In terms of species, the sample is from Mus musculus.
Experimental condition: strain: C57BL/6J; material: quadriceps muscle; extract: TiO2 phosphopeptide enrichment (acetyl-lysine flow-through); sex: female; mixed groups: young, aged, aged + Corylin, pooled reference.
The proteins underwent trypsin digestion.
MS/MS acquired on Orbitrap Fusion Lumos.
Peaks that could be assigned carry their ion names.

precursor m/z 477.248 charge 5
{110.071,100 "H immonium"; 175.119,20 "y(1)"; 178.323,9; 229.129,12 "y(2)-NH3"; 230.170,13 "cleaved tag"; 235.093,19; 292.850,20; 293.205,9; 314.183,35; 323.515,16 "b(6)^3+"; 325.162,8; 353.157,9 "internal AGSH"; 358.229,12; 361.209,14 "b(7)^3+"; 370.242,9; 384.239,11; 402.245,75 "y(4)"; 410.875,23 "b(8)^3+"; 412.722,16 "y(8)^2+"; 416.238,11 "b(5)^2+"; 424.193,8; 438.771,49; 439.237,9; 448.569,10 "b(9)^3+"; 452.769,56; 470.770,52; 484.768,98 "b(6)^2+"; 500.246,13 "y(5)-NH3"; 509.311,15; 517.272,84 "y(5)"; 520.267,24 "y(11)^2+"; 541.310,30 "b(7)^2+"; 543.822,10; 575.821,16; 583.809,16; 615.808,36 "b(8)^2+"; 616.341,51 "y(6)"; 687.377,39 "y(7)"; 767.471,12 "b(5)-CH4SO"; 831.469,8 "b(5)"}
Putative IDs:
1. [TMT6plex]-RINM[Oxidation]AHLC[Methylthio]IAGSHAVN[Deamidated]GVAR: 98%
Mods: a TMT 6/10/11-plex tag on the N-terminus, oxidation on M4, methylthio (MMTS) blocking on C8 and deamidation on N16
Theoretical neutral mass: 2381.2081 Da
Measured neutral mass: 2381.204 Da
Order taken from the database: R1-A5, A10-S12, G17-A19